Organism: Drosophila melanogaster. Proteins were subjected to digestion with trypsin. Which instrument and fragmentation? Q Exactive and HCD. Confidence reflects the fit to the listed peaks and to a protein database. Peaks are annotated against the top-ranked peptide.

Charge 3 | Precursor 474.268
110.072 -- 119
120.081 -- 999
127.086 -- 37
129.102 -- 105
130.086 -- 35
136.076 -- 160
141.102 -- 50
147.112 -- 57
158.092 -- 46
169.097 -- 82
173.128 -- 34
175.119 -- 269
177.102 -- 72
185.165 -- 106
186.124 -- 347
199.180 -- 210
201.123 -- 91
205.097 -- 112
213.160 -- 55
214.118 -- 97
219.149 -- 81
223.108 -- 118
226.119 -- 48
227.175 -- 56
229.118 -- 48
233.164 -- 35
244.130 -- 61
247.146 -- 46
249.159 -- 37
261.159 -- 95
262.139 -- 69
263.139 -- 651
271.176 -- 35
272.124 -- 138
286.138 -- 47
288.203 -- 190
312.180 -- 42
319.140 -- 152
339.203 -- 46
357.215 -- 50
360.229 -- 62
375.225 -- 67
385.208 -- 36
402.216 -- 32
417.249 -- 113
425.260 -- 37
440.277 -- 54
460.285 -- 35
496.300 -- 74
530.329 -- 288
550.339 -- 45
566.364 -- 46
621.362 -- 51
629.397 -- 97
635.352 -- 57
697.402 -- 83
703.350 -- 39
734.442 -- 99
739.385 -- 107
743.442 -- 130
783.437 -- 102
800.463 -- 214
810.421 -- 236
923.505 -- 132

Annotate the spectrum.
175.119 y1 +R; 312.180 y2 +H; 425.260 y3 +L; 496.300 y4 +A; 739.385 y6 +NE; 810.421 y7 +A; 923.505 y8 +I; 227.175 b2 +IL; 158.092 y1-NH3; 199.180 a2; 110.072 imm H

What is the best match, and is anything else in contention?
ILDGVIANEALHR - 0.99

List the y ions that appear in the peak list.
y1, y2, y3, y4, y6, y7 and y8.

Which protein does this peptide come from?
116 kDa U5 small nuclear ribonucleoprotein component (Dmel\CG4849, Q9VAX8), residues 794 to 806.

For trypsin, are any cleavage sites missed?
Zero missed sites.